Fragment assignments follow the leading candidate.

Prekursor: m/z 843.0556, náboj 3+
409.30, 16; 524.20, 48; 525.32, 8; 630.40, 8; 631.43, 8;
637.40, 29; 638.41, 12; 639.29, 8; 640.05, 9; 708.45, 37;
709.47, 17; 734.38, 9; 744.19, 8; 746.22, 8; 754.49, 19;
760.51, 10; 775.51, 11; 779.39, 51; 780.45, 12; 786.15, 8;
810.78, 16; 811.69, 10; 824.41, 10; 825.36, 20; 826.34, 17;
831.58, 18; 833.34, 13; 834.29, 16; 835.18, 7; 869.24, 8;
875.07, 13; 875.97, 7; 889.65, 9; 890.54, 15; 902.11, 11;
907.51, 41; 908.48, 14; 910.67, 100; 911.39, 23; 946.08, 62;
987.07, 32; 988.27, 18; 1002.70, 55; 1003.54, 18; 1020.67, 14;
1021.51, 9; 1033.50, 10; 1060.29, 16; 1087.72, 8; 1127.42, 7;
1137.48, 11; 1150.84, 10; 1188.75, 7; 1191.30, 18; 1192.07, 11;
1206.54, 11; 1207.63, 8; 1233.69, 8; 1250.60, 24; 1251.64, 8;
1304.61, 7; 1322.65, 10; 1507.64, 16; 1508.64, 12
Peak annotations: y3 = 409.30, y4 = 524.20, y5 = 637.40, y6 = 708.45, y7 = 779.39, y8 = 907.51, y9 = 1020.67, y11 = 1206.54, y21²⁺ = 1150.84, b10 = 1137.48, b11 = 1250.60, b14 = 1507.64, b14²⁺ = 754.49, b16²⁺ = 875.07, b17²⁺ = 910.67, b18²⁺ = 946.08, b19²⁺ = 1002.70, b20²⁺ = 1060.29, b22²⁺ = 1191.30, y8-NH3 = 890.54, y11-H2O = 1188.75, b11-NH3 = 1233.69, b12-NH3 = 1304.61, b6 or y12-H2O²⁺ = 630.40, b15²⁺ or y15²⁺ = 810.78, y4 iso1 = 525.32, y5 iso1 = 638.41, y6 iso1 = 709.47, y7 iso1 = 780.45, y8 iso1 = 908.48, y9 iso1 = 1021.51, b11 iso1 = 1251.64, b14 iso1 = 1508.64
Interpretation: INETGDYNDDIAGELQAAIDDFK
P(correct): 99%
Close rivals: nothing close
Chemical formula: C108H163N27O43
Mass error: +2.0 ppm
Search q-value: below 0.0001

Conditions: Organisms in this study: Bathymodiolus thermophilus and Bathymodiolus azoricus. Conditions of this sample: material: gill tissue. The proteins underwent trypsin digestion. The fragment scans are low resolution (about ±0.5 m/z).